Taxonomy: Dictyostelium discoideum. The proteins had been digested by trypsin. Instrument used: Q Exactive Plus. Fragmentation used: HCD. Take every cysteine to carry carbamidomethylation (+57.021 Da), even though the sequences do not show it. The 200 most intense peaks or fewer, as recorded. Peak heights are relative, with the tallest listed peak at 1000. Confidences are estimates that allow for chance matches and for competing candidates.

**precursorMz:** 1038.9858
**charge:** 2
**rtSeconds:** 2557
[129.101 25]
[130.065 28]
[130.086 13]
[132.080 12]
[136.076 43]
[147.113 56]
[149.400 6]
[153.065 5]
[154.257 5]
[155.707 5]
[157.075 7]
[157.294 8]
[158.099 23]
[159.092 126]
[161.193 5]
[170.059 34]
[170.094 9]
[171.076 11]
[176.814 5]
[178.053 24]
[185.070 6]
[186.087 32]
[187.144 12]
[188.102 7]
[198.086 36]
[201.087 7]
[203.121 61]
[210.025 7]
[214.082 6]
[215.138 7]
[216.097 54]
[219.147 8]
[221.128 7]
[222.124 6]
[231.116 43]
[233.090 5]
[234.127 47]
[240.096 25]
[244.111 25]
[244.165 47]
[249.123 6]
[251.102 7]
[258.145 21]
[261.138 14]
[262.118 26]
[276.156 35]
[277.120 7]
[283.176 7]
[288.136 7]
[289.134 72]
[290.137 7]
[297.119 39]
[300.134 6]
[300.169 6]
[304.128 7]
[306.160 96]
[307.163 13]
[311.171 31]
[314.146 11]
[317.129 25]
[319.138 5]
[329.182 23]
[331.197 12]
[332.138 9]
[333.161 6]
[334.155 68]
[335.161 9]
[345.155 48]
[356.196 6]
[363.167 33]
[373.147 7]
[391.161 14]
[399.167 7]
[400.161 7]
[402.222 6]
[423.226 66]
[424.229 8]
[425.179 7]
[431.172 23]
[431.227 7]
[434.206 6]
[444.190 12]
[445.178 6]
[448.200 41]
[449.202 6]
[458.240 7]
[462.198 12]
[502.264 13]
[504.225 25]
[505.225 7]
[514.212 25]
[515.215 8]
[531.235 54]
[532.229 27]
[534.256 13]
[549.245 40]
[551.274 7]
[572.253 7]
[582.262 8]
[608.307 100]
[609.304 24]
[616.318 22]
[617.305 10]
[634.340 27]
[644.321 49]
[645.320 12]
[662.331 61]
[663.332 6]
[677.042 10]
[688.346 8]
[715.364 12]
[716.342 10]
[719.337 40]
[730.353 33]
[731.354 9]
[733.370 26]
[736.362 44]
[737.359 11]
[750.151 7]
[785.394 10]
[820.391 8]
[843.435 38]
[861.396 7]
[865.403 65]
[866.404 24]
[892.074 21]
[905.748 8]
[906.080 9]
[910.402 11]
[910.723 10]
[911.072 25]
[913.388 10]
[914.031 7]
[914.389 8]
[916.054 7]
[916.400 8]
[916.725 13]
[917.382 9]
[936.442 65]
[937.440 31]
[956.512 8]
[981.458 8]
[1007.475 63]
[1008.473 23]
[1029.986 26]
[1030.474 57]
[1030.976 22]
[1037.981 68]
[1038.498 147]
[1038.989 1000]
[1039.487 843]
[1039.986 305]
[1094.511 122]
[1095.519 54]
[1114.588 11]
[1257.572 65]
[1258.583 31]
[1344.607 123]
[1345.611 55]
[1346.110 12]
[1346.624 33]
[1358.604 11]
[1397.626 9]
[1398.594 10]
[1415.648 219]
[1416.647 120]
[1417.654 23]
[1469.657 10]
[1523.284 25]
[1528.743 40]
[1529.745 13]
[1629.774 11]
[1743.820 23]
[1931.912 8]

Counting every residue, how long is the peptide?
It has 18 residues.

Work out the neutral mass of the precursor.
The m/z less the proton mass (1.00728), all multiplied by 2, is 2075.957 Da.

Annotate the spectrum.
- 147.113: y1
- 276.156: y2
- 423.226: y3
- 608.307: y5
- 736.362: y6
- 865.403: y7
- 936.442: y8
- 1007.475: y9
- 1094.511: y10
- 1257.572: y11
- 1344.607: y12
- 1415.648: y13
- 1528.743: y14
- 1629.774: y15
- 1743.820: y16
- 334.155: b2
- 448.200: b3
- 549.245: b4
- 662.331: b5
- 733.370: b6
- 820.391: b7
- 1469.657: b13
- 129.101: y1-H2O
- 130.086: y1-NH3
- 258.145: y2-H2O
- 534.256: y4-NH3
- 719.337: y6-NH3
- 1397.626: y13-H2O
- 431.172: b3-NH3
- 531.235: b4-H2O
- 644.321: b5-H2O
- 715.364: b6-H2O
- 716.342: b6-NH3
- 306.160: a2
- 1029.986: parent-H2O++
- 1030.474: parent-NH3++
- 1038.989: parent++
- 186.087: QG internal
- 187.144: TI-CO internal
- 188.102: NT-CO internal
- 198.086: NT-H2O internal
- 201.087: AE internal
- 215.138: TI internal
- 216.097: NT internal
- 233.090: SY-H2O internal
- 249.123: FE-CO internal
- 251.102: SY internal
- 262.118: FN internal
- 277.120: FE internal
- 311.171: NTI-H2O internal
- 314.146: QGQ internal
- 329.182: NTI internal
- 345.155: FNT-H2O internal
- 363.167: FNT internal
- 462.198: GQFE internal
- 136.076: imm(Y)
- 159.092: imm(W)
- 307.163: a2 13C
- 335.161: b2 13C
- 424.229: y3 13C
- 449.202: b3 13C
- 609.304: y5 13C
- 645.320: b5-H2O 13C
- 663.332: b5 13C
- 737.359: y6 13C
- 866.404: y7 13C
- 937.440: y8 13C
- 1008.473: y9 13C
- 1030.976: parent-NH3++ 13C
- 1039.487: parent++ 13C
- 1039.986: parent++ 13C2
- 1095.519: y10 13C
- 1258.583: y11 13C
- 1345.611: y12 13C
- 1346.624: y12 13C2
- 1416.647: y13 13C
- 1417.654: y13 13C2
- 1529.745: y14 13C

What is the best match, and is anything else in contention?
WFNTIASYSAAEQGQFEK (prob. 99%)

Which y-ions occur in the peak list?
y1, y2, y3, y5, y6, y7, y8, y9, y10, y11, y12, y13, y14, y15 and y16.

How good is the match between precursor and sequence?
Using the theoretical m/z of 1038.9867, one obtains an error of -0.9 ppm.